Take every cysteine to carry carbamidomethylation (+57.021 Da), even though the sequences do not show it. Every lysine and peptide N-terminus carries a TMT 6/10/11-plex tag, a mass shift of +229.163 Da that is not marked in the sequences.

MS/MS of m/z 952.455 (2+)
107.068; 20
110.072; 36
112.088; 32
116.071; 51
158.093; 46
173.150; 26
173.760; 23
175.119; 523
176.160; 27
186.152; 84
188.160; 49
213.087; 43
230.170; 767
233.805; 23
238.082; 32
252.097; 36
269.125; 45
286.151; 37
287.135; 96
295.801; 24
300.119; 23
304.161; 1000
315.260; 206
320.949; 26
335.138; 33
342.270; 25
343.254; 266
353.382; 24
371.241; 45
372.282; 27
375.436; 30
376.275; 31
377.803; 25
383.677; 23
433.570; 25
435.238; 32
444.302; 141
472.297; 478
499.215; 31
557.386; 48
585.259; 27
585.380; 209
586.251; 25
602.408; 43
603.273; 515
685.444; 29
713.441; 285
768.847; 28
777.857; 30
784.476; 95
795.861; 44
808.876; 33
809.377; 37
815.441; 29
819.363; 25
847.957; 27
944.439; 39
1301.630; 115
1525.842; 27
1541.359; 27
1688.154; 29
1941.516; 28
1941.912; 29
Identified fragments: 175.12 y1, 304.16 y2, 603.27 y5, 343.25 b1, 472.30 b2, 585.38 b3, 713.44 b4, 784.48 b5, 1301.63 b9, 158.09 y1-NH3, 286.15 y2-H2O, 287.14 y2-NH3, 499.22 y4-NH3, 585.26 y5-H2O, 586.25 y5-NH3, 315.26 a1, 444.30 a2, 557.39 a3, 685.44 a4, 213.09 internal PD, 300.12 internal DSP, 112.09 imm. R-NH3, 230.17 whole tag
Candidate: IELQACNQDSPDER
Posterior probability: 99%
Mods: only the fixed ones
Molecular formula: C74[13C]4H127N22[15N]O30S
Monoisotopic mass: 1902.8944 Da
Explained intensity: 79%
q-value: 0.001
From protein: Insulin receptor (Insr, P15208)
Measured neutral mass: 1902.895 Da

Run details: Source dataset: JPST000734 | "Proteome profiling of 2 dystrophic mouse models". The sample was obtained from Mus musculus. Experimental condition: strain: C57BL/6 background; material: tibialis anterior muscle; health: mixed: healthy and Duchenne muscular dystrophy models; multiplexed genotypes: wild type, mdx, mdx52 (3 mice each); fraction: IEF fraction 09. The digest was prepared with trypsin. The instrument in this experiment was Q Exactive; ions were fragmented by HCD.